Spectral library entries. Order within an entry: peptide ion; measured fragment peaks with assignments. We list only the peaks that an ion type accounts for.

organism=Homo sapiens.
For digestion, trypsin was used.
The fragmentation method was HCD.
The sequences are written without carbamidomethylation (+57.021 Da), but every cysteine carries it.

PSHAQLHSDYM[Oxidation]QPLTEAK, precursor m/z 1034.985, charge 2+
129.102 17 y(1)-H2O
147.112 8 y(1)
218.148 18 y(2)
322.153 11 b(3)
347.190 15 y(3)
393.188 16 b(4)
441.232 9 internal PLTE
448.240 45 y(4)
512.273 14 internal PLTEA
521.247 56 b(5)
634.327 61 b(6)
658.376 100 y(6)
706.305 26 b(12)++
743.390 8 a(7)
771.393 37 b(7)
811.371 8 b(14)++
829.888 10 y(14)-H2O++
852.895 9 b(15)-H2O++
858.412 18 b(8)
910.940 18 y(16)-CH4SO++
917.415 17 b(16)-H2O++
942.945 19 y(16)++
973.445 31 b(9)
1025.981 21 precursor-H2O++
1026.481 51 precursor-NH3++
1096.527 15 y(9)
1298.585 23 y(11)
1347.603 34 b(12)-CH4SO
1371.644 24 y(12)-CH4SO
1411.603 42 b(12)
1435.631 37 y(12)
1548.712 24 y(13)
Certainty: very high, 99%

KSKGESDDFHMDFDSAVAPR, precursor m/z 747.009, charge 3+
175.118 8 y(1)
198.125 7 b(2)-H2O
216.136 9 b(2)
255.146 14 y(2)-NH3
272.172 31 y(2)
285.134 7 internal FH
318.092 7 internal SDD
343.209 27 y(3)
513.315 10 y(5)
566.259 10 b(10)++
600.349 90 y(6)
623.290 13 y(11)++
697.357 6 y(7)-H2O
715.375 35 y(7)
847.381 12 b(8)
862.452 54 y(8)
948.405 11 y(17)++
977.475 87 y(9)
994.462 26 b(9)
1012.448 11 y(18)++
1108.514 100 y(10)
1245.573 32 y(11)
Certainty: very high, 99%

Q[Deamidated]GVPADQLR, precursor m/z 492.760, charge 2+
141.103 3 internal PA-CO
159.077 2 a(2)
169.061 8 b(2)-H2O
169.098 4 internal PA
175.119 6 y(1)
187.072 26 b(2)
258.145 3 a(3)
268.130 3 b(3)-H2O
284.125 2 internal PAD
286.140 5 b(3)
350.194 74 y(6)++
412.183 2 internal PADQ
416.263 9 y(3)
531.290 13 y(4)
602.328 24 y(5)
682.354 4 y(6)-NH3
699.381 100 y(6)
855.475 1 y(8)
Certainty: very high, 99%

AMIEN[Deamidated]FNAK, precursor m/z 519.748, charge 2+
120.081 46 F immonium
129.102 40 y(1)-H2O
130.086 26 y(1)-NH3
147.113 36 y(1)
175.090 85 a(2)
200.139 54 y(2)-H2O
201.123 20 y(2)-NH3
203.084 49 b(2)
218.151 20 y(2)
315.166 13 y(3)-NH3
332.193 21 y(3)
358.162 12 internal IEN[Deamidated]
479.262 31 y(4)
594.287 53 y(5)
705.321 16 y(6)-H2O
723.330 100 y(6)
836.414 84 y(7)
Certainty: very high, 99%

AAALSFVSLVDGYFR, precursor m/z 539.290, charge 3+
120.081 49 F immonium
136.076 20 Y immonium
143.082 15 b(2)
158.092 6 y(1)-NH3
173.129 19 internal LS-CO
175.119 35 y(1)
185.165 7 internal LV-CO
201.124 21 internal LS
213.160 5 internal LV
214.118 18 b(3)
305.161 19 y(2)-NH3
322.187 15 y(2)
396.223 13 b(5)-H2O
542.272 100 y(4)
561.299 4 b(6)
657.297 91 y(5)
660.382 4 b(7)
756.367 48 y(6)
869.448 13 y(7)
956.480 30 y(8)
Certainty: high, 90%